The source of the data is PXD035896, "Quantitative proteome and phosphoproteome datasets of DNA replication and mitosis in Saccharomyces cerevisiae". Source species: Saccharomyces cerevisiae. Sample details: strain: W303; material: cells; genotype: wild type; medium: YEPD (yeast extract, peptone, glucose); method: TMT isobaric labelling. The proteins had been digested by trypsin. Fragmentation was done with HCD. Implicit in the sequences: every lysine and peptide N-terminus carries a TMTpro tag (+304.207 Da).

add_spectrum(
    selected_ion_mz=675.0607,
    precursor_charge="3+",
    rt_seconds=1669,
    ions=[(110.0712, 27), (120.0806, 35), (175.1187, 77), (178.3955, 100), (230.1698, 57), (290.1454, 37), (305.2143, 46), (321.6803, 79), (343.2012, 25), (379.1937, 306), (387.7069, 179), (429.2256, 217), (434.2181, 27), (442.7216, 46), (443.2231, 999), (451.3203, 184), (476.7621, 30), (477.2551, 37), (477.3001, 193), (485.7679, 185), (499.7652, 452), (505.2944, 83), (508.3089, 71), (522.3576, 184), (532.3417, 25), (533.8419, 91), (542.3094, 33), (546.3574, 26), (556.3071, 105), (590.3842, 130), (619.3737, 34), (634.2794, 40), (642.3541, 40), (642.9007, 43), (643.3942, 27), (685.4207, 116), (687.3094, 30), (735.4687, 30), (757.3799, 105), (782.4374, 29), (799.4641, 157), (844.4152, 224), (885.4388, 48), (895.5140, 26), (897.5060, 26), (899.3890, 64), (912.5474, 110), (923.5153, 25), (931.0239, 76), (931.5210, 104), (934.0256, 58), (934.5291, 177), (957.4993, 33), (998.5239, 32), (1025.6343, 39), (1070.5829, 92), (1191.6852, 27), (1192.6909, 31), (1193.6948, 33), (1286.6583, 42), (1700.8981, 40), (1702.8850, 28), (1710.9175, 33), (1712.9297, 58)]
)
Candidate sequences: {"KTDIIPIASGEDR": 0.99}
Chemical formula: C76[13C]14H153N19[15N]4O28; Calculated monoisotopic mass: 2022.1607 Da; Precursor mass error: -0.2 ppm; Matched intensity: 16%; Cleavages seen: 7 of 12; Protein match: Ribosomal RNA-processing protein 15 (RRP15, Q06511); Protein positions: 160-172; Order not fixed by the main ion series: T2-D3, P6-I7, A8-E11
Peak identities: 175.1187 [y1], 290.1454 [y2], 305.2143 [whole tag], 477.3001 [b3^2+], 533.8419 [b4^2+], 590.3842 [b5^2+], 634.2794 [y6], 844.4152 [y8], 957.4993 [y9], 1070.5829 [y10], 1286.6583 [y12]